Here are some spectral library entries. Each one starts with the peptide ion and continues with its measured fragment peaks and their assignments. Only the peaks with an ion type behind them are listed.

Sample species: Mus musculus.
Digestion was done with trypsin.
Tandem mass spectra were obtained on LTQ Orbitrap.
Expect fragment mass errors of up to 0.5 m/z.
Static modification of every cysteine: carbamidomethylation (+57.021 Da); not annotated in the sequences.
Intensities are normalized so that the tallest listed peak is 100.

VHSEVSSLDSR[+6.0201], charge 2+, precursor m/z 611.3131
237.2[10] = b2;
268.2[10] = y2;
324.1[2] = b3;
561.8[15] = y10²⁺;
583.3[4] = y5;
584.4[1] = y5 iso1;
602.3[100] = precursor-H2O²⁺;
670.4[7] = y6;
769.6[4] = y7;
898.6[9] = y8;
936.6[5] = b9-H2O;
954.4[12] = b9;
967.4[2] = y9-H2O;
985.5[39] = y9
Assignment confidence: 99%